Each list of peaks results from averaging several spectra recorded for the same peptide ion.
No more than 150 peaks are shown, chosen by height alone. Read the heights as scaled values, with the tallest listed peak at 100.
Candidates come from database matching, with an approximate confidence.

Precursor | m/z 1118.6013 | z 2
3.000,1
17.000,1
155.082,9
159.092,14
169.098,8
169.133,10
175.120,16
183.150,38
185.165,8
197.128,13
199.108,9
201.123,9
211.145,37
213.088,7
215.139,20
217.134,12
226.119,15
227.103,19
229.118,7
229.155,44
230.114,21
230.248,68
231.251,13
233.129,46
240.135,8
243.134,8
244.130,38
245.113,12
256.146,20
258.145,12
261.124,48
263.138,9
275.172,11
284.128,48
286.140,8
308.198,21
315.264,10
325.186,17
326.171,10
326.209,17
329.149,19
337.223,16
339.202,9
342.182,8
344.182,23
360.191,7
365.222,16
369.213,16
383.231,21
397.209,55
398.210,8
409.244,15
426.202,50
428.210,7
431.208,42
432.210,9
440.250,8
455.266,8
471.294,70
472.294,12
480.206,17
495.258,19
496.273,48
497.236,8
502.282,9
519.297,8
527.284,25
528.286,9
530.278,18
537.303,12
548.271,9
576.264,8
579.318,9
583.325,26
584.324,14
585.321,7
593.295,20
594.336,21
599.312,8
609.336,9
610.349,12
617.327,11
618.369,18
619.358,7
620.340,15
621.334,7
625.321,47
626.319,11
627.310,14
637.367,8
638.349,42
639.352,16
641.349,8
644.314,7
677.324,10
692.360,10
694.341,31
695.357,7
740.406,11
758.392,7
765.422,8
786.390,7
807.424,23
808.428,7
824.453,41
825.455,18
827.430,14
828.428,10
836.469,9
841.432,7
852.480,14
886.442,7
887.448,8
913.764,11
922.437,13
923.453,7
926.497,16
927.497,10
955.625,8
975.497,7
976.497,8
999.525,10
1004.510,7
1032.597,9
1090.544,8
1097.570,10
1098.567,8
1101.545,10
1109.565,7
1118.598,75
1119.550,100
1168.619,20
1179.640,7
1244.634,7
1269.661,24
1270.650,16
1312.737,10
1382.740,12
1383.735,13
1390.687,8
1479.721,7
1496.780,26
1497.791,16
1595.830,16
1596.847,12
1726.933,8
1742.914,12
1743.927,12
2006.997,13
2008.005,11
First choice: PLPWFVNLTANFAFFPVQK
ID confidence: 99%
Modifications: none
Formula: C113H158N24O24
Theoretical neutral mass: 2235.1881 Da
Backbone bonds with an ion: 14 of 18
Protein: Periplasmic murein peptide-binding protein MppA (mppA, P77348)
Location: 173-191
Ion assignments: [(275.172, "y2"), (471.294, "y4"), (618.369, "y5"), (765.422, "y6"), (836.469, "y7"), (1097.570, "y9"), (1168.619, "y10"), (1269.661, "y11"), (1382.740, "y12"), (1496.780, "y13"), (1595.830, "y14"), (1742.914, "y15"), (211.145, "b2"), (308.198, "b3"), (641.349, "b5"), (740.406, "b6"), (258.145, "y2-NH3"), (1479.721, "y13-NH3"), (1004.510, "y17-H2O++"), (1383.735, "b12-NH3"), (183.150, "a2"), (1109.565, "parent-H2O++"), (1118.598, "parent++"), (159.092, "imm(W)"), (472.294, "y4 iso1"), (1098.567, "y9 iso1"), (1270.650, "y11 iso1"), (1497.791, "y13 iso1"), (1596.847, "y14 iso1"), (1743.927, "y15 iso1")]

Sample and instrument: The sample was obtained from Escherichia coli. Peptides were fragmented with HCD.